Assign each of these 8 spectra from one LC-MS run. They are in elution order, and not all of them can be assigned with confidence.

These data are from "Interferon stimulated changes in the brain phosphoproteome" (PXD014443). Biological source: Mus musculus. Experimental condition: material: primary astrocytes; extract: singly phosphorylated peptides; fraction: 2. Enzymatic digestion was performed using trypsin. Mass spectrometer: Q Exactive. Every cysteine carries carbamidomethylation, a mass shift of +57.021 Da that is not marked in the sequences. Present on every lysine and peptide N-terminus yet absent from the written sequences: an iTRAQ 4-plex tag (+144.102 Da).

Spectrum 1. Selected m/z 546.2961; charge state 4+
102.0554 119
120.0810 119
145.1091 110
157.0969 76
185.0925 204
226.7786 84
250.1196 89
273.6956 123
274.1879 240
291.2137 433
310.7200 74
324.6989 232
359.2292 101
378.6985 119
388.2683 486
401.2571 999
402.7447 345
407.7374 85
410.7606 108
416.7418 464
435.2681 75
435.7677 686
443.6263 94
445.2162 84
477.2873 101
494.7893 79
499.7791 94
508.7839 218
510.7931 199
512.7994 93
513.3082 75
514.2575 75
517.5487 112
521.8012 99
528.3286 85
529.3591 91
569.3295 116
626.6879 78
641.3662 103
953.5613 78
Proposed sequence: SGKSPSPSPTS[Phospho]PGSLRK
Confidence: 0.70
Lower-ranked matches: SGKSPSPS[Phospho]PTSPGSLRK (confidence 0.05); SGKSPS[Phospho]PSPTSPGSLRK (confidence 0.05)
Positional isomers that this scan does not fully resolve.
Labelled peaks, taking the likeliest candidate: 145.1091 cleaved tag; 157.0969 int. SP-CO; 185.0925 int. SP; 274.1879 y1-NH3+; 291.2137 y1+; 324.6989 b4++; 401.2571 y6++; 407.7374 b6-H2O++; 416.7418 b6++; 435.7677 y7-H3PO4++; 499.7791 b8-H2O++; 508.7839 b8++; 521.8012 precursor-H3PO4++++

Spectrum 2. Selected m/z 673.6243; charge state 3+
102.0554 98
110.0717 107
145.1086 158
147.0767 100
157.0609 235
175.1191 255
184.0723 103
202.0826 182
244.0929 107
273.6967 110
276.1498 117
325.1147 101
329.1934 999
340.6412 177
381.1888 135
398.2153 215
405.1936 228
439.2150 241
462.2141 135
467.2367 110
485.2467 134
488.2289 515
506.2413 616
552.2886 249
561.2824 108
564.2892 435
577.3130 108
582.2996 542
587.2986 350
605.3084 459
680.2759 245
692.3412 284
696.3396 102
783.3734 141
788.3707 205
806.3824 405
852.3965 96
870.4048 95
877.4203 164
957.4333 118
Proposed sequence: METVSNASSSSNPSS[Phospho]PGR
Confidence: 0.98
Lower-ranked matches: none in contention
Labelled peaks: 102.0554 immonium E; 145.1086 cleaved tag; 175.1191 y1+; 184.0723 int. SN-H2O; 202.0826 int. SN; 276.1498 b1+; 329.1934 y3+; 340.6412 y6++; 398.2153 y4-H3PO4+; 405.1936 b2+; 485.2467 y5-H3PO4+; 488.2289 b3-H2O+; 506.2413 b3+; 577.3130 a4+; 582.2996 y6-H3PO4+; 587.2986 b4-H2O+; 605.3084 b4+; 680.2759 y6+; 692.3412 b5+; 696.3396 y7-H3PO4+; 783.3734 y8-H3PO4+; 788.3707 b6-H2O+; 806.3824 b6+; 870.4048 y9-H3PO4+; 877.4203 b7+; 957.4333 y10-H3PO4+

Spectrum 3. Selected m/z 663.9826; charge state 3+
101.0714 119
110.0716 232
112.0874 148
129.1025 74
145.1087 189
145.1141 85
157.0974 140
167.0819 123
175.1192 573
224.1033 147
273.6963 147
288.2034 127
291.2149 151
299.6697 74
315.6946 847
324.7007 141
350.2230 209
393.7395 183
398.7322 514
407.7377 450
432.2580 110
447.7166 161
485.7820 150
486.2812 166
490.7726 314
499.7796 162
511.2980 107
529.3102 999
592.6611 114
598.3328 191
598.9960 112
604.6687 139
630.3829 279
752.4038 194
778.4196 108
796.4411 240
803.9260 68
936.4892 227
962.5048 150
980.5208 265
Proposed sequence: SGKS[Phospho]PSPSPTS[Phospho]PGSLR
Confidence: 0.65
Lower-ranked matches: SGKSPS[Phospho]PSPTS[Phospho]PGSLR (confidence 0.25); S[Phospho]GKSPSPSPTS[Phospho]PGSLR (confidence 0.10)
Positional isomers that this scan does not fully resolve.
Labelled peaks, taking the likeliest candidate: 112.0874 immonium R-NH3; 145.1087 cleaved tag; 175.1192 y1+; 288.2034 y2+; 299.6697 y6-H3PO4++; 315.6946 b4-H3PO4++; 407.7377 b6-H3PO4++; 432.2580 y4+; 447.7166 b6-H2O++; 499.7796 b8-H3PO4++; 511.2980 y5-H2O+; 529.3102 y5+; 598.3328 y6-H3PO4+; 630.3829 b4-H3PO4+; 796.4411 y8-H3PO4+; 980.5208 y10-H3PO4+

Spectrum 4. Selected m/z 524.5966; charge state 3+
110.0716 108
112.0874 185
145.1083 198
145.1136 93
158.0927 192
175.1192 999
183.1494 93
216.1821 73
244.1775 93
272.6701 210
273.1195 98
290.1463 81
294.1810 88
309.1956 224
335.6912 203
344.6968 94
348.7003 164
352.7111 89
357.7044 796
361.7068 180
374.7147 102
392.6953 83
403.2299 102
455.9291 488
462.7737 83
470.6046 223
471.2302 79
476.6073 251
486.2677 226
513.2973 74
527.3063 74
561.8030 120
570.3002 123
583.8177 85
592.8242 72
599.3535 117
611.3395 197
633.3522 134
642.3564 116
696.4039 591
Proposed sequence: VSGRTS[Phospho]PLM[Oxidation]LDR
Confidence: 0.85
Lower-ranked matches: VSGRT[Phospho]SPLM[Oxidation]LDR (confidence 0.10)
Positional isomers that this scan does not fully resolve.
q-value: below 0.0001
Labelled peaks, taking the likeliest candidate: 112.0874 immonium R-NH3; 145.1083 cleaved tag; 158.0927 y1-NH3+; 175.1192 y1+; 216.1821 a1+; 244.1775 b1+; 272.6701 b4++; 273.1195 y2-NH3+; 290.1463 y2+; 357.7044 b6-H3PO4++; 403.2299 y3+; 462.7737 b8-H3PO4++; 486.2677 y4-CH4SO+; 527.3063 b4-NH3+; 599.3535 y5-CH4SO+; 696.4039 y6-CH4SO+

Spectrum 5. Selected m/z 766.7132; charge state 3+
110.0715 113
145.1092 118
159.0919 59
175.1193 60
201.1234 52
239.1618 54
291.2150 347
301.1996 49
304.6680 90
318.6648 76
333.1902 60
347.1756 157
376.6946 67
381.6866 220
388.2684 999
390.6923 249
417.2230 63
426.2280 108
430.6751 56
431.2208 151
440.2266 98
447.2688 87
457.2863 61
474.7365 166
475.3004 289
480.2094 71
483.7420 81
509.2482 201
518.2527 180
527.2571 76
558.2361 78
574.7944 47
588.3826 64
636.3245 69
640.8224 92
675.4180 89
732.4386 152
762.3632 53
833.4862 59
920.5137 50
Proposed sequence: STPS[Phospho]HGSVSSLNSTGSLSPK
Confidence: 0.80
Lower-ranked matches: ST[Phospho]PSHGSVSSLNSTGSLSPK (confidence 0.10); S[Phospho]TPSHGSVSSLNSTGSLSPK (confidence 0.10)
Positional isomers that this scan does not fully resolve.
Labelled peaks, taking the likeliest candidate: 110.0715 immonium H; 145.1092 cleaved tag; 201.1234 int. SL; 291.2150 y1+; 318.6648 b5-H3PO4++; 333.1902 b2+; 347.1756 b6-H3PO4++; 388.2684 y2+; 390.6923 b7-H3PO4++; 430.6751 b7-H2O++; 440.2266 b8-H3PO4++; 457.2863 y3-H2O+; 475.3004 y3+; 480.2094 b8-H2O++; 483.7420 b9-H3PO4++; 527.2571 b10-H3PO4++; 588.3826 y4+; 636.3245 b5-H3PO4+; 640.8224 b12-H3PO4++; 675.4180 y5+; 732.4386 y6+; 833.4862 y7+; 920.5137 y8+

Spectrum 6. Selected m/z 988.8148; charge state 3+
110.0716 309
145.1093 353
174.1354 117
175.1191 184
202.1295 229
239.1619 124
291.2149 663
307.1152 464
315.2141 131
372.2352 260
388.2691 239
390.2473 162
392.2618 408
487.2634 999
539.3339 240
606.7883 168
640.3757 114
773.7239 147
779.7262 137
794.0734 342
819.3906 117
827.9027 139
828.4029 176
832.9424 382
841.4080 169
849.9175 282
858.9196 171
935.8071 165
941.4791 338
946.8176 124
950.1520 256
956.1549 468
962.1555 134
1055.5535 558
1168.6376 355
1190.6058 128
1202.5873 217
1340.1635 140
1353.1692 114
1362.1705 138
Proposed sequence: GLGDQSSSRTS[Phospho]PGRADLPGSSSTFTK
Confidence: 0.50
Lower-ranked matches: GLGDQS[Phospho]SSRTSPGRADLPGSSSTFTK (confidence 0.20); GLGDQSS[Phospho]SRTSPGRADLPGSSSTFTK (confidence 0.10); GLGDQSSS[Phospho]RTSPGRADLPGSSSTFTK (confidence 0.05)
Positional isomers that this scan does not fully resolve.
Labelled peaks, taking the likeliest candidate: 145.1093 cleaved tag; 174.1354 a1+; 202.1295 b1+; 291.2149 y1+; 315.2141 b2+; 372.2352 b3+; 392.2618 y2+; 487.2634 b4+; 539.3339 y3+; 640.3757 y4+; 832.9424 y15++; 841.4080 b15++; 849.9175 b16-H3PO4++; 941.4791 y8-NH3+; 956.1549 precursor-H3PO4+++; 1055.5535 y9+; 1168.6376 y10+; 1190.6058 y22-H3PO4++; 1202.5873 b11-H3PO4+

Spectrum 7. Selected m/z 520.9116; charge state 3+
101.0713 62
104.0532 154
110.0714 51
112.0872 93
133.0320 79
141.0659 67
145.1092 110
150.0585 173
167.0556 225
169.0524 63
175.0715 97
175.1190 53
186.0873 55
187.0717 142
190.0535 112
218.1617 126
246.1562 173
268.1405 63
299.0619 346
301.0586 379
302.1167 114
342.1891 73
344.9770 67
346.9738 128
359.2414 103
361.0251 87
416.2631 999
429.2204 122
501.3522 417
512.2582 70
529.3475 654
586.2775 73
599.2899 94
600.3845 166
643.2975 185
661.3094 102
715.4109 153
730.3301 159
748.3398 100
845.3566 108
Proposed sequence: TLGLADSGQRS[Phospho]TM
Confidence: 0.50
Lower-ranked matches: TLGLADSGQRST[Phospho]M (confidence 0.35); TLGLADS[Phospho]GQRSTM (confidence 0.10)
Positional isomers that this scan does not fully resolve.
Labelled peaks, taking the likeliest candidate: 101.0713 immonium Q; 104.0532 immonium M; 112.0872 immonium R-NH3; 145.1092 cleaved tag; 150.0585 y1+; 186.0873 int. GQ; 187.0717 int. AD; 218.1617 a1+; 246.1562 b1+; 342.1891 int. GQR; 359.2414 b2+; 416.2631 b3+; 429.2204 int. SGQR; 501.3522 a4+; 529.3475 b4+; 600.3845 b5+; 661.3094 y6-H3PO4+; 715.4109 b6+; 748.3398 y7-H3PO4+

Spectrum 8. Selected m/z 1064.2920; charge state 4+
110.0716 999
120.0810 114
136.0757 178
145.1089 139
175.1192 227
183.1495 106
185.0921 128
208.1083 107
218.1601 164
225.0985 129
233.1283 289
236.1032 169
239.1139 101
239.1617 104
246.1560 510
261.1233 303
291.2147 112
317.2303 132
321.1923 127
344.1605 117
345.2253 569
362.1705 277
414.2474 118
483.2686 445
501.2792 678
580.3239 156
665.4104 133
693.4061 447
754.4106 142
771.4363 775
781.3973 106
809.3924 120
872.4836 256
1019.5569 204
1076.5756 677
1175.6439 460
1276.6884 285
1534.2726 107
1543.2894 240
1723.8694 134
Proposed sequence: TVSS[Phospho]PIPYTPSPSSSRPISPGLSYASHTVGFTPPTSLTR
Confidence: 0.55
Lower-ranked matches: TVS[Phospho]SPIPYTPSPSSSRPISPGLSYASHTVGFTPPTSLTR (confidence 0.35)
Positional isomers that this scan does not fully resolve.
Labelled peaks, taking the likeliest candidate: 110.0716 immonium H; 120.0810 immonium F; 136.0757 immonium Y; 145.1089 cleaved tag; 175.1192 y1+; 185.0921 int. PS; 218.1601 a1+; 225.0985 int. SH; 233.1283 int. PY-CO; 239.1139 int. HT; 246.1560 b1+; 261.1233 int. PY; 317.2303 a2+; 344.1605 int. PYT-H2O; 345.2253 b2+; 362.1705 int. PYT; 414.2474 b3-H2O+; 501.2792 b4-H3PO4+; 754.4106 y7-NH3+; 771.4363 y7+; 781.3973 a6+; 809.3924 b6+; 872.4836 y8+; 1019.5569 y9+; 1076.5756 y10+; 1175.6439 y11+; 1276.6884 y12+; 1534.2726 y30-NH3++